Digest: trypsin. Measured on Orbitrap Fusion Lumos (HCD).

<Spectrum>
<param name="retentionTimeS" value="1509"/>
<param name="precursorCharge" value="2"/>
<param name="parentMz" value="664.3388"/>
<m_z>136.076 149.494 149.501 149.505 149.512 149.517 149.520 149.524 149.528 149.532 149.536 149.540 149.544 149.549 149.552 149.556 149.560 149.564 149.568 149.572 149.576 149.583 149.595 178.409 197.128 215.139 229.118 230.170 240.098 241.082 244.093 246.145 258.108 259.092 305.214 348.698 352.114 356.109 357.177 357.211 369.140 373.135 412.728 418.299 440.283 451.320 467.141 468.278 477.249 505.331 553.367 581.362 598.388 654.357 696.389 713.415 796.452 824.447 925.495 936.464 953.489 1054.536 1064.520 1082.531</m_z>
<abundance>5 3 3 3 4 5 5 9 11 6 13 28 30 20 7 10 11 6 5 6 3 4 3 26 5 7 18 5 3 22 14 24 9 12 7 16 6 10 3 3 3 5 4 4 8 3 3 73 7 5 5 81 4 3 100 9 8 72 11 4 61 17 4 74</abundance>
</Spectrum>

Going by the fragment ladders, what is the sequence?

The precursor at m/z 664.3388 with charge 2+ has a neutral mass of 1326.663 Da.

b ladder, starting at 1.007 for a proton, read from the N-terminus:
b1 468.278: +467.271 = Y with the terminal +304.21
b2 581.362: +113.084 = L/I
b3 696.389: +115.027 = D
b4 824.447: +128.058 = Q
b5 953.489: +129.042 = E
b6 1082.531: +129.042 = E
From the final b ion to the full peptide (MH+, water subtracted): 227.13 = a gap (could be A + R, or L/I + N, or Q + V, in either order)

That gives [TMTpro]-YLDQEE(227.13 Da); these steps do not settle the rest. L stands for leucine or isoleucine, which have the same mass.

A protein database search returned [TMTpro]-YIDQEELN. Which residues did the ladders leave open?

Gap 227.13 -> LN (227.127)
Whole peptide: calculated 1326.663 Da, measured 1326.663.

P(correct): 99%
Ions assigned: 246.145 y2; 468.278 b1; 581.362 b2; 696.389 b3; 824.447 b4; 953.489 b5; 1082.531 b6; 229.118 y2-NH3; 357.177 y3-H2O; 936.464 b5-NH3; 1064.520 b6-H2O; 440.283 a1; 553.367 a2; 796.452 a4; 925.495 a5; 1054.536 a6; 240.098 int. QE-H2O; 241.082 int. EE-H2O; 244.093 int. DQ; 258.108 int. QE; 259.092 int. EE; 373.135 int. DQE; 136.076 Imm-Y; 305.214 whole tag